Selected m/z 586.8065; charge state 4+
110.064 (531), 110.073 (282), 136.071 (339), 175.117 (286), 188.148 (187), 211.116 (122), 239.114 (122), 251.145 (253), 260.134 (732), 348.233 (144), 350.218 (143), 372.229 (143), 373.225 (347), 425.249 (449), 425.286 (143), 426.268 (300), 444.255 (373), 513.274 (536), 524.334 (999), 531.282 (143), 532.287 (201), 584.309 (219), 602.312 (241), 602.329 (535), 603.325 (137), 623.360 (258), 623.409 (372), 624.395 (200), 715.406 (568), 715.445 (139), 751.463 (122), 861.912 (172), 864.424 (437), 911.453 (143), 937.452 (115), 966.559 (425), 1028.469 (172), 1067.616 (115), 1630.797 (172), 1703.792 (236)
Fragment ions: 175.12 y1 +R, 524.33 y4 +VLH, 623.41 y5 +V, 751.46 y6 +Q, 966.56 y9 +GAS, 1067.62 y10 +T, 260.13 b1 +[iTRAQ4plex]-D, 373.23 b2 +I, 444.26 b3 +A, 531.28 b4 +S, 602.33 b5 +A, 715.41 b6 +L, 864.42 b7 +C[Methylthio], 513.27 b4-H2O, 584.31 b5-H2O, 1703.79 b15-H2O, 239.11 internal-HT, 110.07 imm H
What it could be:
1. [iTRAQ4plex]-DIASALC[Methylthio]YLHTGASQVVLHR	99%
PTMs: an iTRAQ 4-plex tag on the N-terminus and methylthio (MMTS) blocking on C7
Elemental formula: C99[13C]3H166N29[15N]O29S2
Monoisotopic mass: 2343.1949 Da
Error: +0.8 ppm
Cleavages seen: 13 of 19
Order not fixed by the main ion series: Y8-H10, G12-S14, V17-H19

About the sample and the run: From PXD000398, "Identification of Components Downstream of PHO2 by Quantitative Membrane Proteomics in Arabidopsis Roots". The sample is from Arabidopsis thaliana. Sample details: material: root; fraction: SCX fraction 48. Digestion enzyme: trypsin. Spectra were acquired on TripleTOF 5600.